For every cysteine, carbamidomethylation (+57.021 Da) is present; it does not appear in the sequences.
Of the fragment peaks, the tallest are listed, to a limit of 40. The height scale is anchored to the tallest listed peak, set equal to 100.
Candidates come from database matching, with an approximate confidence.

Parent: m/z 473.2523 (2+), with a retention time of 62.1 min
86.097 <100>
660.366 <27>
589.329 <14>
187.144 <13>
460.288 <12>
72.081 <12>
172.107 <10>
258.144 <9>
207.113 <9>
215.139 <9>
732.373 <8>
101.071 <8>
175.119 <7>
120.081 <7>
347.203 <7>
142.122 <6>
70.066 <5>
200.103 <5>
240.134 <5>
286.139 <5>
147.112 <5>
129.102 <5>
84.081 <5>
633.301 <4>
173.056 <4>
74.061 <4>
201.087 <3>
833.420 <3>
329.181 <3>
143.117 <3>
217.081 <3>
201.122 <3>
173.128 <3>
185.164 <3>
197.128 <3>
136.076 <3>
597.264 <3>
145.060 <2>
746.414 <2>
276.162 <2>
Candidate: N[Deamidated]GIAELATR
Reliability: secure, 98%
Runners-up: none found
Modifications: deamidation on N1; Precursor mass error: -2.8 ppm; Intensity explained: 57%; Bond coverage: 6 of 8; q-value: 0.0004; Measured neutral mass: 944.490 Da; Stretches of unproven order: N1-G2, A7-T8
Ions assigned:
m/z 74.061: T immonium
m/z 86.097: L/I immonium
m/z 145.060: a2
m/z 173.056: b2
m/z 175.119: y1
m/z 201.087: int. AE
m/z 258.144: a3
m/z 286.139: b3
m/z 347.203: y3
m/z 460.288: y4
m/z 589.329: y5
m/z 660.366: y6

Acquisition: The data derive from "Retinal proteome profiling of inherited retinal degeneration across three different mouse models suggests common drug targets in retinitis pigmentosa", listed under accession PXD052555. The sample originates from Mus musculus. Conditions of this sample: material: retina; genotype: wild type; health: healthy; time: postnatal day 38; setting: dark rearing to postnatal day 28, then cyclic light rearing for 9 days; sex: male. Protein digestion was performed with trypsin. Which instrument and fragmentation? Q Exactive and HCD.